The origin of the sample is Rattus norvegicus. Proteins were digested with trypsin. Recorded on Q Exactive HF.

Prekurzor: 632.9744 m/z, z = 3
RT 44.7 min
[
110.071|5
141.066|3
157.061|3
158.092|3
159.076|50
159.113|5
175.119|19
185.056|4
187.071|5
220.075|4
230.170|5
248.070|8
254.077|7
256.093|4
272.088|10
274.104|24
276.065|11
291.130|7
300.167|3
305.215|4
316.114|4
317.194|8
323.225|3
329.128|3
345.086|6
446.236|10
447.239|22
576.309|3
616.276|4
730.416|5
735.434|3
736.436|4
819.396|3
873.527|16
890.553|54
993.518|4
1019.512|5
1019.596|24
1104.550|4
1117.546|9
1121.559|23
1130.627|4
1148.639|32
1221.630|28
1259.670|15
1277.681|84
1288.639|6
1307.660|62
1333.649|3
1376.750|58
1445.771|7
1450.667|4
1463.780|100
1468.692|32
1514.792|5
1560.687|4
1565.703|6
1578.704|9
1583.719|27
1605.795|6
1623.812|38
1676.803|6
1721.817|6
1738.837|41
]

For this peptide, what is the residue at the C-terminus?
R, that is, arginine.

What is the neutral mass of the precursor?
1895.901 Da, obtained as 3 × (m/z − 1.00728).

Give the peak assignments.
| m/z | ion |
|---|---|
| 175.119 | y1 +R |
| 890.553 | y4 +PWK(+304.21) |
| 1019.596 | y5 +E |
| 1148.639 | y6 +E |
| 1277.681 | y7 +E |
| 1376.750 | y8 +V |
| 1463.780 | y9 +S |
| 1623.812 | y10 +C(+57.02) |
| 1738.837 | y11 +D |
| 159.076 | b2 +SA |
| 274.104 | b3 +D |
| 158.092 | y1-NH3 |
| 873.527 | y4-NH3 |
| 1130.627 | y6-H2O |
| 1259.670 | y7-H2O |
| 1445.771 | y9-H2O |
| 1605.795 | y10-H2O |
| 1721.817 | y11-NH3 |
| 141.066 | b2-H2O |
| 256.093 | b3-H2O |
| 187.071 | int(AD) |
| 220.075 | int(C(+57.02)S-CO) |
| 248.070 | int(C(+57.02)S) |
| 276.065 | int(DC(+57.02)) |
| 305.215 | intact tag |

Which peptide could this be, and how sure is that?
1) SADC(+57.02)SVEEEPWK(+304.21)R - 99%

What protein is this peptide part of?
Excitatory amino acid transporter 2 (Slc1a2, P31596), residues 559 to 571 (shared; other genes: 2).